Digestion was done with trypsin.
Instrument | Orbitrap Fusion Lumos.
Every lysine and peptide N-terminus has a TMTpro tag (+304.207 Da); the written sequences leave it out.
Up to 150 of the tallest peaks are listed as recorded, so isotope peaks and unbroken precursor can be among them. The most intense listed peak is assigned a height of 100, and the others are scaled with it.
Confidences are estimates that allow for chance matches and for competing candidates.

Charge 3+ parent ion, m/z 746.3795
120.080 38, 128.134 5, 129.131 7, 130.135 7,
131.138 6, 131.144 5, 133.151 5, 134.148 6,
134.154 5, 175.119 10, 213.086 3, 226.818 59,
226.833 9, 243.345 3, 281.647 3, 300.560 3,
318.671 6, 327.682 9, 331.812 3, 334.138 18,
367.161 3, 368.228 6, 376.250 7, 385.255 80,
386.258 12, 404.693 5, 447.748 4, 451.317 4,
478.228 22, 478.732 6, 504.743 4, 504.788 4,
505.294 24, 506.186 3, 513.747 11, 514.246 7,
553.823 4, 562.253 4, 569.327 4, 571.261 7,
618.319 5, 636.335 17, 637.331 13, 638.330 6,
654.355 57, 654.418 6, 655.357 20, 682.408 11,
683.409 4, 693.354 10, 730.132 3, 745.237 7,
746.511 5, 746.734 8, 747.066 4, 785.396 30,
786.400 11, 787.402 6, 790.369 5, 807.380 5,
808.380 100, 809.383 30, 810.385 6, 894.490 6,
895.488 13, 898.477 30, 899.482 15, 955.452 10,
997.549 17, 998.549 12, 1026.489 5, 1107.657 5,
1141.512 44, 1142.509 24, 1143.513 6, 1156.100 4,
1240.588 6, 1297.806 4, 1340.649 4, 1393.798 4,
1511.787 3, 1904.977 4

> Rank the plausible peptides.
1. AEMGDFADVVLMPGDPLR (confidence 99%)

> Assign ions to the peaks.
y1 at 175.119, y3 at 385.255, y6 at 654.355, y6^2 at 327.682, y7 at 785.396, y8 at 898.477, y9 at 997.549, b1 at 376.250, b2 at 505.294, b3 at 636.335, b4 at 693.354, b5 at 808.380, b6 at 955.452, b7 at 1026.489, b8 at 1141.512, b9 at 1240.588, y3-NH3 at 368.228, b3-H2O at 618.319, b5-H2O at 790.369, int DP at 213.086, int DFA at 334.138, int PGDP at 367.161, Imm-F at 120.080, reporter ion at 128.134, reporter ion at 129.131, reporter ion at 130.135, reporter ion at 131.138, reporter ion at 131.144, reporter ion at 133.151, reporter ion at 134.148, reporter ion at 134.154, y3+i at 386.258, y6+i at 655.357, y7+i at 786.400, y7+2i at 787.402, b5+i at 809.383, b5+2i at 810.385, y8+i at 899.482, y9+i at 998.549, b8+i at 1142.509, b8+2i at 1143.513

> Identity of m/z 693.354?
mz=693.354; ion=b4; description=the first 4 residues (AEMG), charge 1+